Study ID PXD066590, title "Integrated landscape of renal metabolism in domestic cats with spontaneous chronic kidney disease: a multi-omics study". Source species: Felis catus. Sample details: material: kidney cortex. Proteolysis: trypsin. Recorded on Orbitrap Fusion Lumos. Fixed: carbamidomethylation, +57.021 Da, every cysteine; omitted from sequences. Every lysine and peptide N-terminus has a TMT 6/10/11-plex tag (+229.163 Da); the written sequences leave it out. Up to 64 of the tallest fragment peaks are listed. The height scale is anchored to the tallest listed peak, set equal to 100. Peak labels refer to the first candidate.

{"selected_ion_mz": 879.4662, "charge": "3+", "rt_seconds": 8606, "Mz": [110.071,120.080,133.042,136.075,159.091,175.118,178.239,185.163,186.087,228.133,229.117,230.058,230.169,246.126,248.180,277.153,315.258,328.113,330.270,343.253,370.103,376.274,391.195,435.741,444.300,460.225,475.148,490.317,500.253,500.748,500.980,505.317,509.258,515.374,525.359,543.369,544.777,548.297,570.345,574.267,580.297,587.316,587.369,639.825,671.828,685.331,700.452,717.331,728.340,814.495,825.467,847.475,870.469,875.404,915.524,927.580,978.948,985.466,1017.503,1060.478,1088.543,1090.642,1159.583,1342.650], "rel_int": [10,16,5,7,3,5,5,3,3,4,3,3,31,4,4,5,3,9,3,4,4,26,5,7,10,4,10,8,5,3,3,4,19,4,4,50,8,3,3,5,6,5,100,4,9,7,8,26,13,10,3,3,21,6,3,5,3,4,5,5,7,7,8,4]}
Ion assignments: 587.369: y3; 543.369: b3; 230.169: cleaved tag; 376.274: y1; 870.469: b6; 444.300: b2; 814.495: y5; 475.148: int(PDDM(ox)); 328.113: int(PDD); 700.452: y4; 1159.583: b9; 490.317: y2; 136.075: Y immonium; 1088.543: b8; 1090.642: y7; 927.580: y6; 1017.503: b7; 391.195: int(YLN); 133.042: C(cam) immonium; 277.153: int(IY); 525.359: b3-H2O; 343.253: b1; 515.374: a3; 228.133: int(LN); 570.345: y3-NH3; 315.258: a1; 186.087: int(AN)
Suggested sequence: LTVPDDM(ox)AANCIYLNIPNK (confidence 99%)
Calculated monoisotopic mass: 2635.3755 Da
Share of listed intensity explained: 62%
Order not fixed by the main ion series: P4-D6, N10-I12